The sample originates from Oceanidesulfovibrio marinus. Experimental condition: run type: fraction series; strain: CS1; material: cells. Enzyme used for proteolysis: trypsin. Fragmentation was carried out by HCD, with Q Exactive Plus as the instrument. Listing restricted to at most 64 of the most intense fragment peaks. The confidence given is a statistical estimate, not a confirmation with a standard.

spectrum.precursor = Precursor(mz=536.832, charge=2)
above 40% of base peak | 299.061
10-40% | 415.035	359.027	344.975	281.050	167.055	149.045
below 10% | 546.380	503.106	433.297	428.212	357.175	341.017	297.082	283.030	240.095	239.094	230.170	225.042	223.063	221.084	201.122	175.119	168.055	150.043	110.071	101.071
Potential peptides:
  DLQAVIGK[TMT6plex] [0.70]
Precursor neutral mass: 1071.649 Da
What each peak is: 101.071 imm Q | 201.122 a(2) | 230.170 tag ion | 357.175 b(3) | 428.212 b(4) | 433.297 y(2) | 546.380 y(3)